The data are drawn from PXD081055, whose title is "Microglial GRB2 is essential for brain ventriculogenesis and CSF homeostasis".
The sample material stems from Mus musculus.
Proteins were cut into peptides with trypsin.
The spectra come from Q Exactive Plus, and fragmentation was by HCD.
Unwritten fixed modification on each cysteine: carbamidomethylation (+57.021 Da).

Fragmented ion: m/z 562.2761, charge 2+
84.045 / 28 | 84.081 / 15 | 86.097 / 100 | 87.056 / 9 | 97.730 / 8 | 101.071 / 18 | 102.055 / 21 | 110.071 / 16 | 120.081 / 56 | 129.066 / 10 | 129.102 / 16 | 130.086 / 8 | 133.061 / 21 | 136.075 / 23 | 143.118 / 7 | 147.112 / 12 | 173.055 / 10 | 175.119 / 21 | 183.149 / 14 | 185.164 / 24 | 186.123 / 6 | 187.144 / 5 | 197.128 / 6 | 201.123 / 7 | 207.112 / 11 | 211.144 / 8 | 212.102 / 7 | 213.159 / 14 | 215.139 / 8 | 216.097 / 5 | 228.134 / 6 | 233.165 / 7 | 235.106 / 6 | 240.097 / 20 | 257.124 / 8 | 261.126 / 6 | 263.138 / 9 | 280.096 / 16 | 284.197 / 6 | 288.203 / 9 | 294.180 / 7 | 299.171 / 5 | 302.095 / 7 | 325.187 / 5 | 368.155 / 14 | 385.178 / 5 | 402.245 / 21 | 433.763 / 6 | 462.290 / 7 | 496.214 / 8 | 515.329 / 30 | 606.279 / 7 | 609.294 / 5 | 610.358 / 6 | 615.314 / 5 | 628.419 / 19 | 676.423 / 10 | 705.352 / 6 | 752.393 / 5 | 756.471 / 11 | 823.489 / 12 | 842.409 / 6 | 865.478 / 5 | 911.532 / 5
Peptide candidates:
#1 FSPLTANLM(ox)N	30%
#2 something unlisted	70%
Peaks accounted for: imm. L/I (86.097), imm. F (120.081), y1 (133.061), y2 (280.096), a2 (207.112), imm. N (87.056), int(PLTANL) (610.358), b2 (235.106), y6-CH4SO (615.314), int(ANL) (299.171), y2-CH4SO (216.097)